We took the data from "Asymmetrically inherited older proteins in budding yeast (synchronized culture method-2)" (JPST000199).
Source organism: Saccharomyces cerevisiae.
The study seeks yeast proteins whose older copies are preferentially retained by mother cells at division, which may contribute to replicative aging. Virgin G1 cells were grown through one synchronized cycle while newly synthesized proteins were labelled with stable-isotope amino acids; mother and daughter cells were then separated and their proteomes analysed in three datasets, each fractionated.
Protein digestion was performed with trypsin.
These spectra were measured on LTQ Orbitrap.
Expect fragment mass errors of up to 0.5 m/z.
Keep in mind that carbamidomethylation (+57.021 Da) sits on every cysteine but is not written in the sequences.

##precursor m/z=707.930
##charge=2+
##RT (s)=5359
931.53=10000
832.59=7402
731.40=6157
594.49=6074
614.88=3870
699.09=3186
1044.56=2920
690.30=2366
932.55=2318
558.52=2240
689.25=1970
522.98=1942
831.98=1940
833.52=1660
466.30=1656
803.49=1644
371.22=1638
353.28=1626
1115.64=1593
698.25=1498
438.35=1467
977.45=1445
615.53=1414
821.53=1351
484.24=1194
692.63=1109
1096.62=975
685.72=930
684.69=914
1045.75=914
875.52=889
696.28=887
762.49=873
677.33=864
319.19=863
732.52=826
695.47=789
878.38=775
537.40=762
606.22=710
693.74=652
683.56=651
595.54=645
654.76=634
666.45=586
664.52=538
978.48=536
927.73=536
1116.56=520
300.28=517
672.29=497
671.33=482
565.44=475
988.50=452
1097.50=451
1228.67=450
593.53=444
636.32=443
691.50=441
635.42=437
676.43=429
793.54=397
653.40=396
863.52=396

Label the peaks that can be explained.
- 438.35: y4
- 537.40: y5 +V
- 594.49: y6 +G
- 731.40: y7 +H
- 832.59: y8 +T
- 931.53: y9 +V
- 1044.56: y10 +I
- 522.98: y10^2
- 1115.64: y11 +A
- 558.52: y11^2
- 1228.67: y12 +I
- 614.88: y12^2
- 664.52: y13^2 +V
- 300.28: b3 +SVI
- 371.22: b4 +A
- 484.24: b5 +I
- 821.53: b8 +VTH
- 878.38: b9 +G
- 977.45: b10 +V
- 353.28: b4-H2O
- 565.44: b6-H2O
- 666.45: b7-H2O
- 803.49: b8-H2O
- 793.54: a8
- 466.30: b5-H2O or y9^2
- 699.09: prec-H2O^2
- 595.54: y6+i
- 732.52: y7+i
- 833.52: y8+i
- 932.55: y9+i
- 978.48: b10+i
- 1045.75: y10+i
- 1116.56: y11+i

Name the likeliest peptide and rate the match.
SVIAIVTHGVLSGR(+6.02), 99%